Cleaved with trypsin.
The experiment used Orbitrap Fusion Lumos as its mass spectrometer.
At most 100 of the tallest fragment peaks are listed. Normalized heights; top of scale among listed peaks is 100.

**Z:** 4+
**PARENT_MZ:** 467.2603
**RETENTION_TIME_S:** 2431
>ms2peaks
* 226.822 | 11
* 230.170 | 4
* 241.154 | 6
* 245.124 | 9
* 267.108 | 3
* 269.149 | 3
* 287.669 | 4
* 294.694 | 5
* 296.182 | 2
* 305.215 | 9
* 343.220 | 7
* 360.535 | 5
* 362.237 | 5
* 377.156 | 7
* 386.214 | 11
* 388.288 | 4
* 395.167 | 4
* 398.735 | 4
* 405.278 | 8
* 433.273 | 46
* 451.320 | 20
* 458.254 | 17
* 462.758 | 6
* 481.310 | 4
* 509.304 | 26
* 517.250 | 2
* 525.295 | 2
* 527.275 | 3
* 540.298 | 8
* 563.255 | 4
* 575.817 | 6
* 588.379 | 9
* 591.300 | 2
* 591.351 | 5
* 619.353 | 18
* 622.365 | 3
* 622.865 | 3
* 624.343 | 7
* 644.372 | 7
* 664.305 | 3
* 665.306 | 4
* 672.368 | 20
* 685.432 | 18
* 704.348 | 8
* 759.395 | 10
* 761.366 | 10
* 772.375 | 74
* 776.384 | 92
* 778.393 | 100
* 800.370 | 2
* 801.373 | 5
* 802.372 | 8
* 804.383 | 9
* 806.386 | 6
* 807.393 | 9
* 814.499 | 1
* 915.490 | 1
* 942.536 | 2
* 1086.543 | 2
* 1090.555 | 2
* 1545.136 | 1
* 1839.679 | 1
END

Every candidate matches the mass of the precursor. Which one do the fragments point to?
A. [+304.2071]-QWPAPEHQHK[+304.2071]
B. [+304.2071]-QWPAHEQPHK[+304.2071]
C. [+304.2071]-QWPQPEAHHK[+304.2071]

Answer: B

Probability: 99%
Ions assigned:
  433.273 b1
  451.320 y1
  619.353 b2
  685.432 y3
  305.215 whole tag
  588.379 y2
  540.298 y6^2
  405.278 a1
  624.343 y8^2
  343.220 y3^2
  377.156 HEQ-18 internal
  575.817 y7^2
  462.758 b5^2
  294.694 y2^2
  360.535 y6^3
  591.351 a2
  395.167 HEQ internal
  563.255 PAHEQ internal
  398.735 y4-17^2
  527.275 b6^2
  591.300 b7^2
  942.536 y5